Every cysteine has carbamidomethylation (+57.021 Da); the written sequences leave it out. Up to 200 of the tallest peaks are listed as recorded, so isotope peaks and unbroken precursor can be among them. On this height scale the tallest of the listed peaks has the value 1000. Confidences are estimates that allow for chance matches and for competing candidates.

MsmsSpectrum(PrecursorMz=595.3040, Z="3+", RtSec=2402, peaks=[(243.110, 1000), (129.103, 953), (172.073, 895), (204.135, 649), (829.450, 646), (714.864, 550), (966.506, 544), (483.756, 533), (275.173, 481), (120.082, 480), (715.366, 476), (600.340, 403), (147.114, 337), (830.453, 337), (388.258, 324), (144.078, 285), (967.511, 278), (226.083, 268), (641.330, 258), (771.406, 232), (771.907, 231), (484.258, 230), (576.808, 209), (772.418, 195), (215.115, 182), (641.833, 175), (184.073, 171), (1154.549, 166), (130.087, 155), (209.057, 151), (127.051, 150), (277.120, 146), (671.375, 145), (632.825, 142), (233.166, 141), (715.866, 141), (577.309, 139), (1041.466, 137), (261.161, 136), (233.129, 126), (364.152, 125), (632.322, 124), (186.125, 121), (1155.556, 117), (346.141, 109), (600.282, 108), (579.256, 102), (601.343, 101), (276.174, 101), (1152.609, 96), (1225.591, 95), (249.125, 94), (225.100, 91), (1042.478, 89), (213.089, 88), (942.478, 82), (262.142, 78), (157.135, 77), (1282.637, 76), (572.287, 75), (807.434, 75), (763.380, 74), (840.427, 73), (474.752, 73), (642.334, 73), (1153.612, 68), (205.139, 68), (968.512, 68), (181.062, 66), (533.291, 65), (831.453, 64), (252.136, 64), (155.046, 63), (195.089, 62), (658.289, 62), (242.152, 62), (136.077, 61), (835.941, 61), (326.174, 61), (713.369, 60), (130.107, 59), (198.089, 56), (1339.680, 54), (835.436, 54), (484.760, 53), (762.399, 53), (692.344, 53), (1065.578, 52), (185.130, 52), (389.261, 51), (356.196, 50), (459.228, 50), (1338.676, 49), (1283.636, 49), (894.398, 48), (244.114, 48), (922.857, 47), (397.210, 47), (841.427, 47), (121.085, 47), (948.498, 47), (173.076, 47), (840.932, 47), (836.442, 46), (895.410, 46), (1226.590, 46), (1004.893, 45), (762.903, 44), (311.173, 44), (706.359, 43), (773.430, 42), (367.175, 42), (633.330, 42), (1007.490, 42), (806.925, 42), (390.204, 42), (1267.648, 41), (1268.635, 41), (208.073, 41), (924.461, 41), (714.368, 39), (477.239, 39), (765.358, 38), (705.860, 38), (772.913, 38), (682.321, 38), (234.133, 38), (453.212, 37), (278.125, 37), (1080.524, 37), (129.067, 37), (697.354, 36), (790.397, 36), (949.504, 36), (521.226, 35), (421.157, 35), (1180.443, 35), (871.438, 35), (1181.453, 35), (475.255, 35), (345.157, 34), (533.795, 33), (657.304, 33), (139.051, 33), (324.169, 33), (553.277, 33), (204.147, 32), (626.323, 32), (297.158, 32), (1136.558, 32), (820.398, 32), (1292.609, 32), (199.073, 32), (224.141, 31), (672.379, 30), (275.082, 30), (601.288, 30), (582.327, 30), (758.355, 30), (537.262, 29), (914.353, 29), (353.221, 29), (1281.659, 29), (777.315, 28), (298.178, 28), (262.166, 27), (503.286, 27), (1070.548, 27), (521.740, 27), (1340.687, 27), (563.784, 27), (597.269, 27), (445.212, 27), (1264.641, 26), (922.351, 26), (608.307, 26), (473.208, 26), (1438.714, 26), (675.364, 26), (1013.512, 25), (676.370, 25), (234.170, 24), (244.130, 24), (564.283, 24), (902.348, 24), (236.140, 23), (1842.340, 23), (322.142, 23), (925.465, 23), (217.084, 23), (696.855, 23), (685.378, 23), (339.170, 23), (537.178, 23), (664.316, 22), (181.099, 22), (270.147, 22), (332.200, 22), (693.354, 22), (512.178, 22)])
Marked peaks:
y1 +K	147.114
y2 +G	204.135
y3 +A	275.173
y4 +I	388.258
y5 +D	503.286
y6 +P	600.340
y7 +A	671.375
y9 +GT	829.450
y10 +H	966.506
y10(2+)	483.756
y11 +V	1065.578
y11(2+)	533.291
y12 +S	1152.609
y12(2+)	576.808
y13 +E	1281.659
y13(2+)	641.330
y14(2+) +F	714.864
y15(2+) +L	771.406
y16(2+) +A	806.925
y17(2+) +G	835.436
b2 +NG	172.073
b3 +A	243.110
b4 +L	356.196
y1-18	129.103
y1-17	130.087
y2-18	186.125
y6-18	582.327
y10-18	948.498
y10-18(2+)	474.752
y14-18(2+)	705.860
y15-18(2+)	762.399
b2-17	155.046
b3-18	225.100
b3-17	226.083
b4-17	339.170
a2	144.078
a3	215.115
GA internal	129.067
AL-28 internal	157.135
AL internal	185.130
HG internal	195.089
ES-18 internal	199.073
PD internal	213.089
ES internal	217.084
LF-28 internal	233.166
GAL internal	242.152
FE-28 internal	249.125
TAP-18 internal	252.136
LF internal	261.161
TAP internal	270.147
FE internal	277.120
SVH internal	324.169
PDI internal	326.174
ALF internal	332.200
FES-18 internal	346.141
FES internal	364.152
HGTA internal	367.175
LFE internal	390.204
APDI internal	397.210
ESVH internal	453.212
LFES internal	477.239
immonium F	120.082
immonium F 13C	121.085
y1-18 13C	130.107
b2 13C	173.076
y2 13C	205.139
LF-28 internal 13C	234.170
b3 13C	244.114
LF internal 13C	262.166
y3 13C	276.174
FE internal 13C	278.125
y4 13C	389.261
y10-18(2+) 13C	475.255
y10(2+) 13C	484.258
y10(2+) 13C2	484.760
y11(2+) 13C	533.795
y12(2+) 13C	577.309
y6 13C	601.343
y13(2+) 13C	641.833
y13(2+) 13C2	642.334
y7 13C	672.379
y14-18(2+) 13C	706.359
y14(2+) 13C	715.366
y14(2+) 13C2	715.866
y15-18(2+) 13C	762.903
y15(2+) 13C	771.907
y9 13C	830.453
y9 13C2	831.453
y17(2+) 13C	835.941
y17(2+) 13C2	836.442
y10-18 13C	949.504
y10 13C	967.511
y10 13C2	968.512
y12 13C	1153.612
Peptide matches:
1) NGALFESVHGTAPDIAGK (confident)
Precursor error: +0.1 ppm
Bonds covered: 16 of 17
Protein: Isocitrate dehydrogenase [NAD] subunit, mitochondrial (LOC113493780, A0A7E5VHB9)
Organism: Trichoplusia ni
Neutral mass: 1782.890 Da

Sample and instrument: The sample was obtained from Trichoplusia ni. Complexes overexpressed in High Five cells, purified by HisTrap and size-exclusion chromatography; in-solution urea denaturation, DTT/IAA, digestion with trypsin, LysC or AspN (semi-specific N-terminal search); Orbitrap Exploris 480. Experimental condition: strain: High Five cells; material: purified recombinant human UBR4/KCMF1/CALM1 complex with copurified insect proteins; extract: HisTrap affinity and size-exclusion purification. Protease: trypsin. Instrument: Orbitrap Exploris 480; fragmentation: HCD.